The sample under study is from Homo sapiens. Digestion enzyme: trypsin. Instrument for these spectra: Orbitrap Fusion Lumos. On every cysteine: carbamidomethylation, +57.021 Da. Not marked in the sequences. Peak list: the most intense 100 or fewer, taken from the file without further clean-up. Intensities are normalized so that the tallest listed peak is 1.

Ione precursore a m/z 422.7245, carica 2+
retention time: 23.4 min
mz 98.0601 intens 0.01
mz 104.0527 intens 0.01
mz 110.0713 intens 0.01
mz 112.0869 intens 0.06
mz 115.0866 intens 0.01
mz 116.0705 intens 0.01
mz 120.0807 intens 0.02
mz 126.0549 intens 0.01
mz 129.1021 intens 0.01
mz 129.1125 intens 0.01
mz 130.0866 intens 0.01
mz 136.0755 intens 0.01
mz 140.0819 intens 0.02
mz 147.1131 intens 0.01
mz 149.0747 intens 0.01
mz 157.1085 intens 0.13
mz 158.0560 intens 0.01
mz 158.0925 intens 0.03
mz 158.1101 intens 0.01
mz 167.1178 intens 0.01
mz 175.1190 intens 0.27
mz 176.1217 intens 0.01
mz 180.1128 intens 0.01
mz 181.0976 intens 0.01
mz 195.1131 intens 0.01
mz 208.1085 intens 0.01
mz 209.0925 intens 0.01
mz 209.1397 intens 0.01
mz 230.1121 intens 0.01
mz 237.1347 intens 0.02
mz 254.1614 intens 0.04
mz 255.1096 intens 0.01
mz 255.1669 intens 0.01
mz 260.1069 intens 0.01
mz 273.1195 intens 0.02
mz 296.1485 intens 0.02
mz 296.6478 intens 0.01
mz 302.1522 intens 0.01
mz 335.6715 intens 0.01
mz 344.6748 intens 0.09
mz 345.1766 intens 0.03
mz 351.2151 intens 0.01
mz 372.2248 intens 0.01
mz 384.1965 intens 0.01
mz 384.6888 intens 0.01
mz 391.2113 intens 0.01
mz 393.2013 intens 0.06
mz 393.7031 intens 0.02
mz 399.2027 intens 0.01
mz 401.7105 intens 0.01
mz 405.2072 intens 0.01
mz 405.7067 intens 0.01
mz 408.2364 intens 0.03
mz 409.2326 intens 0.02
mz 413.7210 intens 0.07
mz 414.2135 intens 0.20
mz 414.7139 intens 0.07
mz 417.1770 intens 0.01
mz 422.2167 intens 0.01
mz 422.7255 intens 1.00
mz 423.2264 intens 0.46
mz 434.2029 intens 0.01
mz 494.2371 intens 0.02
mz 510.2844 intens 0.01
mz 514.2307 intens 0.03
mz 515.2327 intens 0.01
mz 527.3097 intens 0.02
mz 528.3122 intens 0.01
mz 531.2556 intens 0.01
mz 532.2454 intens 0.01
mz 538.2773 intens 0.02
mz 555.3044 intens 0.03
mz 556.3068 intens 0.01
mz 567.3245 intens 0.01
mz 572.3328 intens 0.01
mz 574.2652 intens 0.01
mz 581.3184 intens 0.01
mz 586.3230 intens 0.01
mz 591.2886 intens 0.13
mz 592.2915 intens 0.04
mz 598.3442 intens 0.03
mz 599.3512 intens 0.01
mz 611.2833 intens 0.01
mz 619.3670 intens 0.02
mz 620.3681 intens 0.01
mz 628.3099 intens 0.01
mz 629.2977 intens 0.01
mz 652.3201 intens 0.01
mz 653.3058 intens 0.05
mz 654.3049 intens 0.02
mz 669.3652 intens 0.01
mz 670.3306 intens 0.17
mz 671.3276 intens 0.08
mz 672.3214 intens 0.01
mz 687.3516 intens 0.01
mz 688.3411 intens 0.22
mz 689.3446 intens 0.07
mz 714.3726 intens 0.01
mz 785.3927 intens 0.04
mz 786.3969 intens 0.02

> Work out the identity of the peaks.
prec 2+ at 422.7255; prec 2+ isotope at 423.2264; y1 at 175.1190; y6 at 688.3411; prec-NH3 2+ at 414.2135; b6 at 670.3306; y5 at 591.2886; y1-H2O at 157.1085; y6 2+ at 344.6748; b6 isotope at 671.3276; y6 isotope at 689.3446; prec-NH3 2+ isotope at 414.7139; prec-H2O 2+ at 413.7210; immonium R-NH3 at 112.0869; b6-NH3 at 653.3058; b2 at 254.1614; y5 isotope at 592.2915; internal PPGFD at 514.2307; y1-NH3 at 158.0925; b5 at 555.3044; y6 2+ isotope at 345.1766; b4 at 408.2364; y4 at 494.2371; y5 2+ at 296.1485; y2-NH3 at 273.1195; immonium F at 120.0807; a5 at 527.3097; b6-NH3 isotope at 654.3049; b2-NH3 at 237.1347; b5-NH3 at 538.2773; b6-H2O at 652.3201; internal PP at 195.1131; y5-NH3 at 574.2652; y1 isotope at 176.1217; b5 isotope at 556.3068; internal PGFD at 417.1770; internal PP-CO at 167.1178; b3 at 351.2151; y5 2+ isotope at 296.6478; internal PPGFD isotope at 515.2327; a1 at 129.1125; b4-NH3 at 391.2113; internal PPGF at 399.2027; a5 isotope at 528.3122; internal PGF at 302.1522; y1-H2O isotope at 158.1101; b6 2+ at 335.6715; b2 isotope at 255.1669

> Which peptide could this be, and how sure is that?
1) RPPGFDR [99%]

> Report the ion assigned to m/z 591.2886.
The m/z 591.2886 peak is y5, meaning the last 5 residues (PGFDR), charge 1+.

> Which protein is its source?
Dolichyl-diphosphooligosaccharide--protein glycosyltransferase subunit STT3A (STT3A, P46977), residues 656 to 662.